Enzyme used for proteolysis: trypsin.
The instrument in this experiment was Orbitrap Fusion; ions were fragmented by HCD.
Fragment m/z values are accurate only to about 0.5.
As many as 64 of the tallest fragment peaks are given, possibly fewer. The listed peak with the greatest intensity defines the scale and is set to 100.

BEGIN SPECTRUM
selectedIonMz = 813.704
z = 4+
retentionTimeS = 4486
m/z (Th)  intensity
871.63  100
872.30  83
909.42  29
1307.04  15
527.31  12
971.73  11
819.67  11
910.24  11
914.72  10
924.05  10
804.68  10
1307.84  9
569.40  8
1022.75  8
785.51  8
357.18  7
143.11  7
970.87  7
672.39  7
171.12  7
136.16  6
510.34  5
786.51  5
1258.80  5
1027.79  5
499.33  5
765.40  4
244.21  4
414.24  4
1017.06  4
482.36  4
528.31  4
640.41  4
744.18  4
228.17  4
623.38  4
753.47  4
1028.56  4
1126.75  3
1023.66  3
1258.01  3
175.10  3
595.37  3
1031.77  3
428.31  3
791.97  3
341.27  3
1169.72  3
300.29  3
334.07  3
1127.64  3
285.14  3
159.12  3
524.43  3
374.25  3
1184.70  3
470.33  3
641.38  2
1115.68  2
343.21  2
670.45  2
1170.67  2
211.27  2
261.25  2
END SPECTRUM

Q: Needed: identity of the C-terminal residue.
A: R = arginine.

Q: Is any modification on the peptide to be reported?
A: No.

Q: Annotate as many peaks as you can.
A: y1 +R (175.10), y5 (569.40), y6 +C (672.39), y7 +I (785.51), y10 +ELV (1126.75), y18++ (1027.79), y23++ (1307.04), y24+++ +I (909.42), b2 +AV (171.12), b3 +E (300.29), b4 +N (414.24), b5 +L (527.31), b6 +I (640.41), b21++ (1184.70), y14-H2O++ (804.68), b5-NH3 (510.34), b6-NH3 (623.38), a2 (143.11), b5 iso1 (528.31), y10 iso1 (1127.64)

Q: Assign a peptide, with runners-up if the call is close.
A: AVENLIPPVQHSLLDQKDKELVICPPVTR (firm, 99%)

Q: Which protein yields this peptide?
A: WD repeat-containing protein 7 (Wdr7, Q920I9), residues 303 to 331.

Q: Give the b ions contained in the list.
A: b2, b3, b4, b5, b6 and b21.

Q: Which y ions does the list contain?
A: y1, y5, y6, y7, y10, y18, y23 and y24.